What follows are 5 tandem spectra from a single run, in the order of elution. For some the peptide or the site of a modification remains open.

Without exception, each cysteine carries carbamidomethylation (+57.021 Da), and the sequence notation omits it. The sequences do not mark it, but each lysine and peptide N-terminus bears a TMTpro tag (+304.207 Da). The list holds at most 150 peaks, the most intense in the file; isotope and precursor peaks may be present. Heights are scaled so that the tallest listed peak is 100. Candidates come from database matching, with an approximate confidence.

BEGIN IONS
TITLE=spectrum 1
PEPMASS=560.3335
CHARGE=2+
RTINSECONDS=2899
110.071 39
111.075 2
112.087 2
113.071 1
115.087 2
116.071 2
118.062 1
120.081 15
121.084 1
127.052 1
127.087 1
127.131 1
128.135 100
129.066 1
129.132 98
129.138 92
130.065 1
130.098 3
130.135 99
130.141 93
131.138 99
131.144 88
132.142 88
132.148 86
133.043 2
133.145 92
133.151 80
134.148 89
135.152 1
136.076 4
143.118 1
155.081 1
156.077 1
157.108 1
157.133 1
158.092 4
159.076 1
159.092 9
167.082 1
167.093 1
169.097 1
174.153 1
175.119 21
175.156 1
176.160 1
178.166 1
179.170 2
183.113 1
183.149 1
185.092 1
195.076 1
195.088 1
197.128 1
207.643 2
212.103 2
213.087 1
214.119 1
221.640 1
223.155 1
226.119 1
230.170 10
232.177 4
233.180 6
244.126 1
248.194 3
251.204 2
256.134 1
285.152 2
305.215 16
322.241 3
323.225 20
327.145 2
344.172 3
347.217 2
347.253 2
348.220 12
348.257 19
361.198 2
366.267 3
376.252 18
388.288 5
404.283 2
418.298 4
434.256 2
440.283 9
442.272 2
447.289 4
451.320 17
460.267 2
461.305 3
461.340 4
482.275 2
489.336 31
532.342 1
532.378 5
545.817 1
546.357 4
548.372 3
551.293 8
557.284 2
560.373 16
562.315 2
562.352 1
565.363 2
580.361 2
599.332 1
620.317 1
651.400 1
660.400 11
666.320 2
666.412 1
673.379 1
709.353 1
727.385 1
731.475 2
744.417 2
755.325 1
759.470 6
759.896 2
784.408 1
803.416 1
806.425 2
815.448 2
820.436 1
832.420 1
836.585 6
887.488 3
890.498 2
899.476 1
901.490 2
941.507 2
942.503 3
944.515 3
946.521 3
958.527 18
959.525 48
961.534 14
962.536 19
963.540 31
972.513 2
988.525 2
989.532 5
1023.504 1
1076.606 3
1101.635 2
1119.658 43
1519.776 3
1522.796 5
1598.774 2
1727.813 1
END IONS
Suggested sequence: AAVNVWR
Estimated probability: 99%
Competing matches: none
Interpreted peaks: [(175.119, "y1"), (361.198, "y2"), (460.267, "y3"), (673.379, "y5"), (744.417, "y6"), (376.252, "b1"), (447.289, "b2"), (546.357, "b3"), (660.400, "b4"), (759.470, "b5"), (157.108, "y1-H2O"), (158.092, "y1-NH3"), (344.172, "y2-NH3"), (557.284, "y4-NH3"), (727.385, "y6-NH3"), (348.257, "a1"), (731.475, "a5"), (1119.658, "precursor"), (112.087, "immonium R-NH3"), (159.092, "immonium W"), (305.215, "intact tag"), (127.131, "tag reporter"), (128.135, "tag reporter"), (129.132, "tag reporter"), (129.138, "tag reporter"), (130.135, "tag reporter"), (130.141, "tag reporter"), (131.138, "tag reporter"), (131.144, "tag reporter"), (132.142, "tag reporter"), (132.148, "tag reporter"), (133.145, "tag reporter"), (133.151, "tag reporter"), (134.148, "tag reporter"), (135.152, "tag reporter")]

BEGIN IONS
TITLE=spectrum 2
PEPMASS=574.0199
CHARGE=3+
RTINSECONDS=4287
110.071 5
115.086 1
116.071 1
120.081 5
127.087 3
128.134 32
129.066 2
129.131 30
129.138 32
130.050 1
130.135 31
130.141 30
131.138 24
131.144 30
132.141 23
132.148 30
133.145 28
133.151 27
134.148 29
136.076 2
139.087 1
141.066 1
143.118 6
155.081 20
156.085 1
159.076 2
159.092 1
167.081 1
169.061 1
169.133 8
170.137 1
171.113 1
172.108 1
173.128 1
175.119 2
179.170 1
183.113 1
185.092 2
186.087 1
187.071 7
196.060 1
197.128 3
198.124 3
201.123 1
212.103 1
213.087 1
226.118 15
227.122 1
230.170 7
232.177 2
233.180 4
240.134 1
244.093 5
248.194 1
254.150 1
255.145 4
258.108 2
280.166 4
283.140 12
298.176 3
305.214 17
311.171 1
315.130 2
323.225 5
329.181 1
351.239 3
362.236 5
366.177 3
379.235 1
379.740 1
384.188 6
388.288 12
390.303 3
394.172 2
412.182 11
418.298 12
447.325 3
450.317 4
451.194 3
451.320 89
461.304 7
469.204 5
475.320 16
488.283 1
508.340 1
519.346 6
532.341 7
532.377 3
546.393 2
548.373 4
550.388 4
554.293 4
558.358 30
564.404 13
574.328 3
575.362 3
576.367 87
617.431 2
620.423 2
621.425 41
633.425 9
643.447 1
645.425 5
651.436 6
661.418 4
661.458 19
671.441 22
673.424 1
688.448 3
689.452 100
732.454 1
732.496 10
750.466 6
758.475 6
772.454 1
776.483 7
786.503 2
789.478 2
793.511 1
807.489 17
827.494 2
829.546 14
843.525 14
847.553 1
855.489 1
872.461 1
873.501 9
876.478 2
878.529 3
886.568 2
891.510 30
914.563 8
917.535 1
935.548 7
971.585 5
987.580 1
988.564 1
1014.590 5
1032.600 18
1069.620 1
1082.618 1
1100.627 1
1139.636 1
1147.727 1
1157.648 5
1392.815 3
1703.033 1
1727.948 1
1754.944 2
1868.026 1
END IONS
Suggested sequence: LTGISDPVT(-h2o)VK
Estimated probability: 50%
Competing matches: none
Interpreted peaks: [(451.320, "y1"), (550.388, "y2"), (633.425, "y3"), (732.496, "y4"), (829.546, "y5"), (418.298, "b1"), (519.346, "b2"), (576.367, "b3"), (689.452, "b4"), (776.483, "b5"), (891.510, "b6"), (988.564, "b7"), (532.377, "y2-H2O"), (558.358, "b3-H2O"), (671.441, "b4-H2O"), (758.475, "b5-H2O"), (873.501, "b6-H2O"), (1069.620, "b8-H2O"), (390.303, "a1"), (548.373, "a3"), (661.458, "a4"), (141.066, "internal TG-H2O"), (143.118, "internal GI-CO"), (159.076, "internal TG"), (169.133, "internal PV-CO"), (171.113, "internal GI"), (173.128, "internal IS-CO"), (183.113, "internal VT(-h2o)"), (185.092, "internal DP-CO"), (197.128, "internal PV"), (201.123, "internal IS"), (213.087, "internal DP"), (280.166, "internal PVT(-h2o)"), (379.235, "internal PVT(-h2o)V"), (305.214, "intact tag"), (128.134, "tag reporter"), (129.131, "tag reporter"), (129.138, "tag reporter"), (130.135, "tag reporter"), (130.141, "tag reporter"), (131.138, "tag reporter"), (131.144, "tag reporter"), (132.141, "tag reporter"), (132.148, "tag reporter"), (133.145, "tag reporter"), (133.151, "tag reporter"), (134.148, "tag reporter"), (170.137, "internal PV-CO isotope")]

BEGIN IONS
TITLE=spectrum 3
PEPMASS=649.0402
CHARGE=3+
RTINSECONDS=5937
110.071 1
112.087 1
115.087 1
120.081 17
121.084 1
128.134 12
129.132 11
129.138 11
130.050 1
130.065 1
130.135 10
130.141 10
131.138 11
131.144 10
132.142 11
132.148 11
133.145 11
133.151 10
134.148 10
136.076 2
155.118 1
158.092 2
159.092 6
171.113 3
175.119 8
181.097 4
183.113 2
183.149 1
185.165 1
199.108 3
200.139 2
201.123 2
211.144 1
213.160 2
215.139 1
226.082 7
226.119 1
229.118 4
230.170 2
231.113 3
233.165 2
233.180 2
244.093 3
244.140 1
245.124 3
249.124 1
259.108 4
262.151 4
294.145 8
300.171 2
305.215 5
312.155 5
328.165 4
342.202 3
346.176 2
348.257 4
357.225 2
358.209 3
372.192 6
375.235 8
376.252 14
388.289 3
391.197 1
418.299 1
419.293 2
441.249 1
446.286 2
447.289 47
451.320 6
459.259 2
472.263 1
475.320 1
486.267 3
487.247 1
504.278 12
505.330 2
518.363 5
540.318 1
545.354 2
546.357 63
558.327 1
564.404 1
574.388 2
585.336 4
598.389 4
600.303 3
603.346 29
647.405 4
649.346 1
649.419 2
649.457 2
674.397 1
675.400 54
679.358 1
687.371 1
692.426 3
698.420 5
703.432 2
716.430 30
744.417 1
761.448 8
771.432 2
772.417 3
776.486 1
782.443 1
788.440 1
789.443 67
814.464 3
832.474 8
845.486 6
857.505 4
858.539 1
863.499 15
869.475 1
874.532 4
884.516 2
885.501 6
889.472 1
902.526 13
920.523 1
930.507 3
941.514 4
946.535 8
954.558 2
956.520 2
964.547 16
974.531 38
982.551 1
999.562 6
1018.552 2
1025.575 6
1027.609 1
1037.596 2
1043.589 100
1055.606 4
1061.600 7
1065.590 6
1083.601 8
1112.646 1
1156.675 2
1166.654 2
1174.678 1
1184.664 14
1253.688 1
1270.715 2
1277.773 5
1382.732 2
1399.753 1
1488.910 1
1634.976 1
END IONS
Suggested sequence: AAVENLPT(-h2o)FLVELSR
Estimated probability: 80%
Competing matches: none
Interpreted peaks: [(175.119, "y1"), (262.151, "y2"), (375.235, "y3"), (504.278, "y4"), (603.346, "y5"), (716.430, "y6"), (863.499, "y7"), (946.535, "y8"), (1043.589, "y9"), (1156.675, "y10"), (1270.715, "y11"), (1399.753, "y12"), (376.252, "b1"), (447.289, "b2"), (546.357, "b3"), (675.400, "b4"), (789.443, "b5"), (902.526, "b6"), (158.092, "y1-NH3"), (244.140, "y2-H2O"), (245.124, "y2-NH3"), (357.225, "y3-H2O"), (358.209, "y3-NH3"), (486.267, "y4-H2O"), (487.247, "y4-NH3"), (585.336, "y5-H2O"), (698.420, "y6-H2O"), (845.486, "y7-H2O"), (1025.575, "y9-H2O"), (1253.688, "y11-NH3"), (1382.732, "y12-NH3"), (771.432, "b5-H2O"), (772.417, "b5-NH3"), (884.516, "b6-H2O"), (885.501, "b6-NH3"), (982.551, "b7-NH3"), (1065.590, "b8-NH3"), (348.257, "a1"), (419.293, "a2"), (518.363, "a3"), (647.405, "a4"), (761.448, "a5"), (874.532, "a6"), (171.113, "internal AV"), (181.097, "internal PT(-h2o)"), (183.113, "internal LS-H2O"), (183.149, "internal LP-CO"), (185.165, "internal LV-CO"), (201.123, "internal LS"), (211.144, "internal LP"), (213.160, "internal LV"), (226.082, "internal EN-H2O"), (229.118, "internal VE"), (231.113, "internal T(-h2o)F"), (244.093, "internal EN"), (328.165, "internal PT(-h2o)F"), (342.202, "internal LVE"), (441.249, "internal LPT(-h2o)F"), (540.318, "internal PT(-h2o)FLV"), (112.087, "immonium R-NH3"), (120.081, "immonium F"), (305.215, "intact tag"), (128.134, "tag reporter"), (129.132, "tag reporter"), (129.138, "tag reporter"), (130.135, "tag reporter"), (130.141, "tag reporter"), (131.138, "tag reporter"), (131.144, "tag reporter"), (132.142, "tag reporter"), (132.148, "tag reporter"), (133.145, "tag reporter"), (133.151, "tag reporter"), (134.148, "tag reporter"), (121.084, "immonium F isotope")]

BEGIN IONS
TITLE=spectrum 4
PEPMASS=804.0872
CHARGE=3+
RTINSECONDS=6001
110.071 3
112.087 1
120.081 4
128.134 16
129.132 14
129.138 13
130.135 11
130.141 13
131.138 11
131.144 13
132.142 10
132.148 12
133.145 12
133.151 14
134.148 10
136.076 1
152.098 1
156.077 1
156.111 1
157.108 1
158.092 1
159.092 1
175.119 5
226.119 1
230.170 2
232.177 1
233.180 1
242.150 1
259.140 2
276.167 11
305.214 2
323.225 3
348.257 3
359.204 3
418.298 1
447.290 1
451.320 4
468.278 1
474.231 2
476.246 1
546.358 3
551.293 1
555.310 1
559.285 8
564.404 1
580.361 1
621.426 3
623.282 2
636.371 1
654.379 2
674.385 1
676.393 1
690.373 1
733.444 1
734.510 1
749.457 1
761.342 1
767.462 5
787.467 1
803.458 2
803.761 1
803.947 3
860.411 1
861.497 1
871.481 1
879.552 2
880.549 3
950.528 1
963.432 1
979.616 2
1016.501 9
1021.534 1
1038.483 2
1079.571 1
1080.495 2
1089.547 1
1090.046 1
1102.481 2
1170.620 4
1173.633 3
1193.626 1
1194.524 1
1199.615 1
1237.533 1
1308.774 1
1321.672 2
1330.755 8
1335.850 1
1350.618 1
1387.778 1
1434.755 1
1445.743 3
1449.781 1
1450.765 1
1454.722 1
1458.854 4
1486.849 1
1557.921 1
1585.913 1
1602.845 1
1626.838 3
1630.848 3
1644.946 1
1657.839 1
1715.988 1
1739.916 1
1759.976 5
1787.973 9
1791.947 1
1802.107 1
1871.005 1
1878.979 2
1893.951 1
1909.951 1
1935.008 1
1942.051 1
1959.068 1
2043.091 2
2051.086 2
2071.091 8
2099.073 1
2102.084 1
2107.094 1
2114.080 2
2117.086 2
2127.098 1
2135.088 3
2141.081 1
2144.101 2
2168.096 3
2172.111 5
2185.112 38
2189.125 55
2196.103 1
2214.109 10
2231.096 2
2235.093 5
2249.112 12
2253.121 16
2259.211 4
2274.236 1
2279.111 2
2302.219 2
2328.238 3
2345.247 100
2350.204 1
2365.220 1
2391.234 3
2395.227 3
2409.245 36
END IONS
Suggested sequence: YSVLLVLTDGVVSDM(ox)AETR plus a sodium ion in place of a proton (+21.982 Da), site not determined
Estimated probability: 40%
Competing matches: none
Interpreted peaks: [(175.119, "y1"), (276.167, "y2"), (476.246, "y4"), (623.282, "y5"), (1080.495, "y10"), (468.278, "b1"), (555.310, "b2"), (654.379, "b3"), (767.462, "b4"), (880.549, "b5"), (979.616, "b6"), (1330.755, "b9"), (1387.778, "b10"), (1486.849, "b11"), (1585.913, "b12"), (1787.973, "b14"), (1935.008, "b15"), (2135.088, "b17"), (157.108, "y1-H2O"), (158.092, "y1-NH3"), (259.140, "y2-NH3"), (559.285, "y5-CH4SO"), (761.342, "y7-CH4SO"), (860.411, "y8-CH4SO"), (1016.501, "y10-CH4SO"), (1791.947, "y17-CH4SO"), (1878.979, "y18-CH4SO"), (636.371, "b3-H2O"), (749.457, "b4-H2O"), (1871.005, "b15-CH4SO"), (1942.051, "b16-CH4SO"), (2071.091, "b17-CH4SO"), (2117.086, "b17-H2O"), (1458.854, "a11"), (1557.921, "a12"), (1759.976, "a14"), (2107.094, "a17"), (112.087, "immonium R-NH3"), (136.076, "immonium Y"), (305.214, "intact tag"), (128.134, "tag reporter"), (129.132, "tag reporter"), (129.138, "tag reporter"), (130.135, "tag reporter"), (130.141, "tag reporter"), (131.138, "tag reporter"), (131.144, "tag reporter"), (132.142, "tag reporter"), (132.148, "tag reporter"), (133.145, "tag reporter"), (133.151, "tag reporter"), (134.148, "tag reporter")]

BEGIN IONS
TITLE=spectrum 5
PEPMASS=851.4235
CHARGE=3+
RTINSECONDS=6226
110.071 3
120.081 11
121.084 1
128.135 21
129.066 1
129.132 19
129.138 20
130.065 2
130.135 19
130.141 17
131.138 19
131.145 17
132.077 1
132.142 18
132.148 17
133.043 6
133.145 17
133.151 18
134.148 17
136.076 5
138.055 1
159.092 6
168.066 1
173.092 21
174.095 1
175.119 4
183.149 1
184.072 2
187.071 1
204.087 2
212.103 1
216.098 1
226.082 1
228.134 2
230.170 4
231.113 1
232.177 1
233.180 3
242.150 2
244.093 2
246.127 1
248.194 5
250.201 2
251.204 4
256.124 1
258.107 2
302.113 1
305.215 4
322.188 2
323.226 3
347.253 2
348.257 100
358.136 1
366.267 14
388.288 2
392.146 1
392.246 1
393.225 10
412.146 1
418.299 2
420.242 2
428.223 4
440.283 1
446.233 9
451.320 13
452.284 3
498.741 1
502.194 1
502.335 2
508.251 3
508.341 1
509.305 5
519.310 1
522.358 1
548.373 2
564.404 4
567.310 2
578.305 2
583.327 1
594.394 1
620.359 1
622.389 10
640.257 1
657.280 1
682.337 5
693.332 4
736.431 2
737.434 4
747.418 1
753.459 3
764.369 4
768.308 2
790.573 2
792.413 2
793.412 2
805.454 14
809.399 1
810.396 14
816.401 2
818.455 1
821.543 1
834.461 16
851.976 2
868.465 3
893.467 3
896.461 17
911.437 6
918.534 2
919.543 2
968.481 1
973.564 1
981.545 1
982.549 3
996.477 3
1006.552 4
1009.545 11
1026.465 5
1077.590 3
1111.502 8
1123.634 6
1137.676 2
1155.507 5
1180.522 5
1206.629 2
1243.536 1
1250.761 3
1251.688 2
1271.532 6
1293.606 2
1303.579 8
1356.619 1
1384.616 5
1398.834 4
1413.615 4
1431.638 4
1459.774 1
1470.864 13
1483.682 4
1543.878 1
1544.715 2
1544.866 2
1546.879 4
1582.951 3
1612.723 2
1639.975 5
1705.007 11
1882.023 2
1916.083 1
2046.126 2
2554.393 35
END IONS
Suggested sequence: FGINCLIQFEDFANAN(deam)AFR
Estimated probability: 50%
Competing matches: FGINCLIQFEDFAN(deam)ANAFR [45%]
The doubt is over which residue is modified.
Interpreted peaks (top candidate): [(175.119, "y1"), (322.188, "y2"), (393.225, "y3"), (508.251, "y4"), (693.332, "y6"), (764.369, "y7"), (911.437, "y8"), (1026.465, "y9"), (1155.507, "y10"), (452.284, "b1"), (509.305, "b2"), (622.389, "b3"), (736.431, "b4"), (896.461, "b5"), (1009.545, "b6"), (1413.615, "y12-NH3"), (594.394, "a3"), (868.465, "a5"), (981.545, "a6"), (120.081, "immonium F"), (133.043, "immonium C(cam)"), (305.215, "intact tag"), (128.135, "tag reporter"), (129.132, "tag reporter"), (129.138, "tag reporter"), (130.135, "tag reporter"), (130.141, "tag reporter"), (131.138, "tag reporter"), (131.145, "tag reporter"), (132.142, "tag reporter"), (132.148, "tag reporter"), (133.145, "tag reporter"), (133.151, "tag reporter"), (134.148, "tag reporter"), (121.084, "immonium F isotope")]

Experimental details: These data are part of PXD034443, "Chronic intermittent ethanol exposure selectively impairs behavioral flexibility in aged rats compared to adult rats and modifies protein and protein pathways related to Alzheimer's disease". Derived from Rattus norvegicus. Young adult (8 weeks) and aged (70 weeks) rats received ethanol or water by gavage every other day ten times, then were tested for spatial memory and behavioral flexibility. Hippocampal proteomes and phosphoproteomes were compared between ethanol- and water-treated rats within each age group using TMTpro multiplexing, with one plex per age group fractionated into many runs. The protein sample was treated with trypsin for digestion. Note that the instrument was Q Exactive HF.